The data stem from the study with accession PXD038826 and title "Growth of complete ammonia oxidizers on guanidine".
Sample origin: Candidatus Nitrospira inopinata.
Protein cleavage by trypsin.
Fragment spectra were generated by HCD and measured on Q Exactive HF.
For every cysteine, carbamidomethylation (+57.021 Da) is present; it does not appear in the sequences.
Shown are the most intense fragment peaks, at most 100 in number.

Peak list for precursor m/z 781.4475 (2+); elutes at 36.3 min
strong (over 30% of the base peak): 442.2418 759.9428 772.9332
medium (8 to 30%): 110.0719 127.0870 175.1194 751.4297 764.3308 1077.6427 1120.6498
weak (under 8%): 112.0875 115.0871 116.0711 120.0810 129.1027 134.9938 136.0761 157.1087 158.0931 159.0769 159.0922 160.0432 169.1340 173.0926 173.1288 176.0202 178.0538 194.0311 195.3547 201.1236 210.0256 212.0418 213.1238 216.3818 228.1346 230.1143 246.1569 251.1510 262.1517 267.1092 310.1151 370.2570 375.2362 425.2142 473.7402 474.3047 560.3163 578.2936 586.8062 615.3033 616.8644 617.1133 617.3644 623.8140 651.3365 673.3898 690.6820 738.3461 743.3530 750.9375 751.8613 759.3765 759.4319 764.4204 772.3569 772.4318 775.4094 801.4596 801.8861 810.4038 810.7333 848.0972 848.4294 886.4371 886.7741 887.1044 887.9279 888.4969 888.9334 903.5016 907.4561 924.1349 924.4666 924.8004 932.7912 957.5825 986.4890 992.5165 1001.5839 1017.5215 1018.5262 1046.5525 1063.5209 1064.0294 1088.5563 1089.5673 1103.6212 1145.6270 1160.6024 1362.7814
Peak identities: 175.1194 -> y1, 246.1569 -> y2, 957.5825 -> y9, 1120.6498 -> y10, 442.2418 -> b4, 775.4094 -> b7, 888.4969 -> b8, 1001.5839 -> b9, 1145.6270 -> b11, 157.1087 -> y1-H2O, 158.0931 -> y1-NH3, 1103.6212 -> y10-NH3, 425.2142 -> b4-NH3, 772.9332 -> prec-NH3++, 112.0875 -> imm(R-NH3), 136.0761 -> imm(Y)
ID: RAVDYAVLLGSK[Carbamyl]AR
Chance of being right: 90%
Other candidates: none close
Modified residues: carbamylation on K12
Formula: C68H116N22O20
Calculated mass: 1560.8736 Da
Share of listed intensity explained: 27%
Bond coverage: 8 of 13
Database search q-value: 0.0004
Taxon: Candidatus Nitrospira
Order not shown by the fragments: R1-D4, A6-V7, G10-S11